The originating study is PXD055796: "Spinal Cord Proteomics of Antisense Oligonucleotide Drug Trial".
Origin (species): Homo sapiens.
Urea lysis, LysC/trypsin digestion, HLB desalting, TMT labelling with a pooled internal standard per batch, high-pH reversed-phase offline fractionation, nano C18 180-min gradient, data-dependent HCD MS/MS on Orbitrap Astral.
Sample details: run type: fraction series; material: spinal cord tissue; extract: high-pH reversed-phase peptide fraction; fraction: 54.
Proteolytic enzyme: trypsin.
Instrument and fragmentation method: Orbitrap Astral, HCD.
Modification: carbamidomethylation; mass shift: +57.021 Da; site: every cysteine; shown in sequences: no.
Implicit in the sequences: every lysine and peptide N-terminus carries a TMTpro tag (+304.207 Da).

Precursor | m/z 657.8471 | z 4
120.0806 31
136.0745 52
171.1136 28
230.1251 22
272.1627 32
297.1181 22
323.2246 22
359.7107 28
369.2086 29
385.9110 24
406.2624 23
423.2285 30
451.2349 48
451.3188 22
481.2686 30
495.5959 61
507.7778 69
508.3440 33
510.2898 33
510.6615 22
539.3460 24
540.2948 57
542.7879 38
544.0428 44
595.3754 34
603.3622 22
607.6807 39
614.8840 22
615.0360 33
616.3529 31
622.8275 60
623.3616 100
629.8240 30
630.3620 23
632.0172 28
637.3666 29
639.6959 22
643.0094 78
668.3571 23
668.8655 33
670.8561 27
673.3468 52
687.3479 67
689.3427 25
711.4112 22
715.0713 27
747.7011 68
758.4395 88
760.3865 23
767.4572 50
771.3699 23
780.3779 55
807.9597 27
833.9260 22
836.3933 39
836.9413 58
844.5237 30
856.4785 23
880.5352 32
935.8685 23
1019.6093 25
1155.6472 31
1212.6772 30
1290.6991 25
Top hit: THSVN[Deamidated]GITEEADPTIYSGK
Confidence in the match: fairly confident
Close rivals: none in contention
Elemental formula: C102[13C]14H184N24[15N]4O40
Monoisotopic mass: 2627.3576 Da
Mass error: +0.7 ppm
Intensity explained: 28%
Bonds covered: 12 of 18
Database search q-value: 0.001
Protein match: Cold shock domain-containing protein E1 (CSDE1, O75534)
Residues: 582-600
Identified fragments:
136.0745 immonium Y
272.1627 b2(2+)
406.2624 b1
451.2349 b6(2+)
451.3188 y1
507.7778 b7(2+)
508.3440 y2
595.3754 y3
622.8275 b9(2+)
630.3620 b3
687.3479 b10(2+)
711.4112 b4-H2O
758.4395 y4
771.3699 b12-H2O(2+)
780.3779 b12(2+)